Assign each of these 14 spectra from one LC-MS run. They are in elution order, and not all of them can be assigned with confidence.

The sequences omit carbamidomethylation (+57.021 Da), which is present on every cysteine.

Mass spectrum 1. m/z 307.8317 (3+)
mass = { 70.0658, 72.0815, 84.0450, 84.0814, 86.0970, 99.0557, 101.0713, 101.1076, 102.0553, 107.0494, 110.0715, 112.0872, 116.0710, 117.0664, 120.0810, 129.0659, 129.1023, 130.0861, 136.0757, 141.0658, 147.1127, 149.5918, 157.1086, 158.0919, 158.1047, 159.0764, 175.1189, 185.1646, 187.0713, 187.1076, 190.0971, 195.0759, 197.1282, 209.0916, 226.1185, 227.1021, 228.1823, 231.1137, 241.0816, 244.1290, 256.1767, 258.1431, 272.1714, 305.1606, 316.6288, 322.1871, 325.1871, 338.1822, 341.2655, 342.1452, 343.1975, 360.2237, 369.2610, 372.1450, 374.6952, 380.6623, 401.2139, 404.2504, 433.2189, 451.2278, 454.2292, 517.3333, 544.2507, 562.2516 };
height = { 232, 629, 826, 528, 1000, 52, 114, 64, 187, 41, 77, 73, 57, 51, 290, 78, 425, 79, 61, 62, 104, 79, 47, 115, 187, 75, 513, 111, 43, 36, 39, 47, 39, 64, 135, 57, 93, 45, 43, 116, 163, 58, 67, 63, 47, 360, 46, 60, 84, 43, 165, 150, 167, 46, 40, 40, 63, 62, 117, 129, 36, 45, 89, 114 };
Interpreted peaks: 175.1189 -> y1 +R; 322.1871 -> y2 +F; 451.2278 -> y3 +E; 226.1185 -> y3(2+); 244.1290 -> b2 +KD; 343.1975 -> b3 +V; 157.1086 -> y1-18; 158.0919 -> y1-17; 305.1606 -> y2-17; 433.2189 -> y3-18; 227.1021 -> b2-17; 325.1871 -> b3-18; 454.2292 -> b4-17; 101.1076 -> a1; 72.0815 -> immonium V; 84.0450 -> immonium E-18; 84.0814 -> immonium K-17; 101.0713 -> immonium Q; 102.0553 -> immonium E; 112.0872 -> immonium R-17; 120.0810 -> immonium F
Candidates, best first: {"KDVQEFR": "98%"}
Species: Mus musculus
Observed mass: 920.473 Da

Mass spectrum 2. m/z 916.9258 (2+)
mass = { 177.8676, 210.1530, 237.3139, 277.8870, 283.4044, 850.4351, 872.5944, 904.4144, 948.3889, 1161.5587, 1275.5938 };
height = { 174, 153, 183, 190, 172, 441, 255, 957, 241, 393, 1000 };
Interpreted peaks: 904.4144 -> y9; 1161.5587 -> y12 +GTV; 1275.5938 -> y13 +N
Candidates, best first: {"GTENGVNGTVTSNGADSPR": "60%"}
Observed mass: 1831.837 Da

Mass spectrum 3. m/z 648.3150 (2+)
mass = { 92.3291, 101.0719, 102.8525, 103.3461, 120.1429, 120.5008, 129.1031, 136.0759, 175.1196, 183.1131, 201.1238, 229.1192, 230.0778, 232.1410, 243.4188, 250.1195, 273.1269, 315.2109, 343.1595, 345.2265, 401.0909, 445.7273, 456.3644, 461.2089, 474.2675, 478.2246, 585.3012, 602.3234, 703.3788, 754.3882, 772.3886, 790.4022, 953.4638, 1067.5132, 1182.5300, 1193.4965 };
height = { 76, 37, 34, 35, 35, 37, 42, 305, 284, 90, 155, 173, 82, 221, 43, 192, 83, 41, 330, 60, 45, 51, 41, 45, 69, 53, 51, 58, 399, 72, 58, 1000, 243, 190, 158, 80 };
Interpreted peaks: 175.1196 -> y1 +R; 232.1410 -> y2 +G; 345.2265 -> y3 +L; 474.2675 -> y4 +E; 602.3234 -> y5 +Q; 703.3788 -> y6 +T; 790.4022 -> y7 +S; 953.4638 -> y8 +Y; 1067.5132 -> y9 +N; 1182.5300 -> y10 +D; 229.1192 -> b2 +LD; 343.1595 -> b3 +N; 585.3012 -> y5-17; 772.3886 -> y7-18; 201.1238 -> a2; 230.0778 -> internal DN; 101.0719 -> immonium Q; 136.0759 -> immonium Y
Candidates, best first: {"LDNYSTQELGR": "99%"}
Observed mass: 1294.615 Da

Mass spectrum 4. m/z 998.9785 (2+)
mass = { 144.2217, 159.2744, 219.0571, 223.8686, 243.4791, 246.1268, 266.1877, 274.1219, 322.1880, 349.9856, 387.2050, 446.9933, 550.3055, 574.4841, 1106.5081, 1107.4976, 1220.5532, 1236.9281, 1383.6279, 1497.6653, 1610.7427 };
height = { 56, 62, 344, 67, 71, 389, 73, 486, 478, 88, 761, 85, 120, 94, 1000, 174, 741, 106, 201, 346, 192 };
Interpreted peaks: 322.1880 -> y2 +FR; 550.3055 -> y4 +LD; 1106.5081 -> y9; 1220.5532 -> y10 +N; 1383.6279 -> y11 +Y; 1497.6653 -> y12 +N; 1610.7427 -> y13 +I; 274.1219 -> b2 +CL; 387.2050 -> b3 +L; 246.1268 -> a2
Candidates, best first: {"CLLINYNPDSQELDFR": "99%"}
Species: Mus musculus
Observed mass: 1995.942 Da

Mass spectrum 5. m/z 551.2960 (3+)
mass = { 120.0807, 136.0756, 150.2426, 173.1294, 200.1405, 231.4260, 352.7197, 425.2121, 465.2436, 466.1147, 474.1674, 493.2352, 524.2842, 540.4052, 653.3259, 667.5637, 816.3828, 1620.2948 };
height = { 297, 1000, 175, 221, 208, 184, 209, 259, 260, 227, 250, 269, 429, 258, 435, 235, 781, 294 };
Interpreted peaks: 425.2121 -> y3 +SYR; 524.2842 -> y4 +V; 653.3259 -> y5 +E; 816.3828 -> y6 +Y; 465.2436 -> y7(2+) +L; 493.2352 -> b5-18; 136.0756 -> immonium Y
Candidates, best first: {"EPNGLIVLYEVSYR": "90%"}
Species: Mus musculus
Observed mass: 1650.866 Da

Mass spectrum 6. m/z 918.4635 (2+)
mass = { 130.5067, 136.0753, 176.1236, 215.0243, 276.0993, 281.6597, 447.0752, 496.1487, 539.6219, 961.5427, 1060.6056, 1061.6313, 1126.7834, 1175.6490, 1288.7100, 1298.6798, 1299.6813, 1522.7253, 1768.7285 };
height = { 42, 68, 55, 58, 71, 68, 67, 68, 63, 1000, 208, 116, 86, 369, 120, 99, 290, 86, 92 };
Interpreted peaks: 961.5427 -> y8; 1060.6056 -> y9 +V; 1175.6490 -> y10 +D; 1288.7100 -> y11 +L
Candidates, best first: {"MESAELDVPIQSIFTR": "90%"}
Species: Mus musculus
Observed mass: 1834.912 Da

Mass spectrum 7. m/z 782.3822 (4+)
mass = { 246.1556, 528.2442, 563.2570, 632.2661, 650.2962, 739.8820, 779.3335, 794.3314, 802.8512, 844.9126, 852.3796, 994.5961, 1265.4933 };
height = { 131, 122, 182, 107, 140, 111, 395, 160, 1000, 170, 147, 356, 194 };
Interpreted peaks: 246.1556 -> y2 +AR; 563.2570 -> y5 +GME; 650.2962 -> y6 +S; 779.3335 -> y7 +E; 1265.4933 -> y11; 802.8512 -> y14(2+) +PNK; 852.3796 -> y15(2+) +V; 794.3314 -> y14-17(2+)
Candidates, best first: {"IVLFDTLLEEYSVPNKDNQEESGMEAR": "90%"}
Species: Mus musculus
Observed mass: 3125.500 Da

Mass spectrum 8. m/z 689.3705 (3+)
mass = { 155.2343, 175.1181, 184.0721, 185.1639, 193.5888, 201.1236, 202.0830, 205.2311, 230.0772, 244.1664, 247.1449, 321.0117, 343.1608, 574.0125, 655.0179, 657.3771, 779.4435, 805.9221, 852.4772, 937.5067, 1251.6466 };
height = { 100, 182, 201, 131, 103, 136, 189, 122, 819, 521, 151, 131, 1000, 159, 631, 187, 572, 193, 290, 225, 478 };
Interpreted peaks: 244.1664 -> y2 +PK; 779.4435 -> y6; 937.5067 -> y8 +SA; 1251.6466 -> y11 +ADQ; 805.9221 -> y14(2+) +VFL; 230.0772 -> b2 +ND; 343.1608 -> b3 +L; 202.0830 -> a2; 247.1449 -> internal VF
Candidates, best first: {"NDLIVFLADQSAPYFKPK": "90%"}
Species: Mus musculus
Observed mass: 2065.090 Da

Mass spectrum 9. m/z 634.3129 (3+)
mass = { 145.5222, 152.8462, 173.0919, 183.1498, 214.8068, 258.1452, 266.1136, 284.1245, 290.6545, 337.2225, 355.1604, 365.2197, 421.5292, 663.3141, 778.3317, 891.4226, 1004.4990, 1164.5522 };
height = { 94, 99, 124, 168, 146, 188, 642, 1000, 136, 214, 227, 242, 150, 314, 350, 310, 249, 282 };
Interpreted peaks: 663.3141 -> y5; 778.3317 -> y6 +D; 891.4226 -> y7 +L; 1004.4990 -> y8 +L; 1164.5522 -> y9 +C; 258.1452 -> y2-17; 284.1245 -> b3-18; 355.1604 -> b4-18; 173.0919 -> a2; 365.2197 -> internal PGPI
Candidates, best first: {"[Acetyl]-GTTAPGPICLLDLCDQK": "90%"}
Species: Mus musculus
Observed mass: 1899.917 Da

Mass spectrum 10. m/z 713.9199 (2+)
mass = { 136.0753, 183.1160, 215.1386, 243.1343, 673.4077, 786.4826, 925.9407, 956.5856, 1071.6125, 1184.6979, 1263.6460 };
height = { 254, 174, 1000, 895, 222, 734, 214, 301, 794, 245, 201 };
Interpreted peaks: 673.4077 -> y6; 786.4826 -> y7 +L; 956.5856 -> y9 +GL; 1071.6125 -> y10 +D; 1184.6979 -> y11 +L; 243.1343 -> b2 +LE; 215.1386 -> a2
Candidates, best first: {"LELDGLLNTLVAR": "90%"}
Species: Mus musculus
Observed mass: 1425.825 Da

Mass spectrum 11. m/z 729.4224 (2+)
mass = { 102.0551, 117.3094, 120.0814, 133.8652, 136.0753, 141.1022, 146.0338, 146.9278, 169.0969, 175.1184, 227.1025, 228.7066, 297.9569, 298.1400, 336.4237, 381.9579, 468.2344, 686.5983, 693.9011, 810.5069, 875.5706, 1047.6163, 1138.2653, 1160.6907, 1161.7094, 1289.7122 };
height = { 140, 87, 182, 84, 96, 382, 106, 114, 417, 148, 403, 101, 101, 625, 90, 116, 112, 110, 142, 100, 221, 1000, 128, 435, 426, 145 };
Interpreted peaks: 175.1184 -> y1 +R; 875.5706 -> y7; 1047.6163 -> y9 +GD; 1160.6907 -> y10 +L; 693.9011 -> y12(2+) +PE; 169.0969 -> b2 +AP; 298.1400 -> b3 +E; 141.1022 -> a2; 227.1025 -> internal PE; 102.0551 -> immonium E; 120.0814 -> immonium F
Candidates, best first: {"APELGDTIFIILR": "99%"}
Species: Mus musculus
Observed mass: 1456.830 Da

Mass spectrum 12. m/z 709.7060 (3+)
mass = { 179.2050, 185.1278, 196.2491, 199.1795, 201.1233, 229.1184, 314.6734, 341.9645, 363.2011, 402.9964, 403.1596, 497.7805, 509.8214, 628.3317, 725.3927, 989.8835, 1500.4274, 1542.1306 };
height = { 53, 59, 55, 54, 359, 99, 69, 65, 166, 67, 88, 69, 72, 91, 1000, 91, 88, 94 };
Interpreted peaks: 628.3317 -> y5; 314.6734 -> y5(2+); 725.3927 -> y6 +P; 363.2011 -> y6(2+); 229.1184 -> b2 +DL; 201.1233 -> a2; 403.1596 -> internal SWE
Candidates, best first: {"DLTTELSWELTIPPEVQR": "60%"}
Observed mass: 2126.096 Da

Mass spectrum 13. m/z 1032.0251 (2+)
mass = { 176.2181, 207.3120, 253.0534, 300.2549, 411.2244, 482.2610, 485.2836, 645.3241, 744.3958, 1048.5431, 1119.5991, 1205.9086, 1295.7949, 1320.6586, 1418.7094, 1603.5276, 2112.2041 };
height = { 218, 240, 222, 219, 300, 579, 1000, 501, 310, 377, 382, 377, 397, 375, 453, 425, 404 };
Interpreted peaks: 485.2836 -> y4; 1048.5431 -> y9; 411.2244 -> b4; 482.2610 -> b5 +A; 645.3241 -> b6 +Y; 744.3958 -> b7 +V
Candidates, best first: {"[Gln->pyro-Glu]-QVSLAYVEAAGYLTEPVNR": "90%"}
Species: Mus musculus
Observed mass: 2062.036 Da

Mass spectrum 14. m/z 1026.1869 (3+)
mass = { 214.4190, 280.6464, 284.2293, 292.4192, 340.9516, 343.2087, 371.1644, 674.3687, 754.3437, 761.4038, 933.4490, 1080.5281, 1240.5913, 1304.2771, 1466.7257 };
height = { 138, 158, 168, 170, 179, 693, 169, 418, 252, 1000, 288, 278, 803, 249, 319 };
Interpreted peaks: 343.2087 -> y3 +PAR; 674.3687 -> y6 +PPH; 761.4038 -> y7 +S; 933.4490 -> y9 +GD; 1080.5281 -> y10 +F; 1466.7257 -> y13 +LCL; 1240.5913 -> y22(2+); 280.6464 -> y5-17(2+)
Candidates, best first: {"LSVSPLPTLTEDDELLCLFGDSPPHPAR": "90%"}
Observed mass: 3075.539 Da

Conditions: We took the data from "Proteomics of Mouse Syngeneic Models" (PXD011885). The specimen is from Mus musculus. Sample conditions: strain: 4T1; tumor type: breast cancer; extract: membrane-enriched fraction. Protein digestion was performed with trypsin. The mass spectrometer used was Q Exactive, with HCD as the fragmentation method.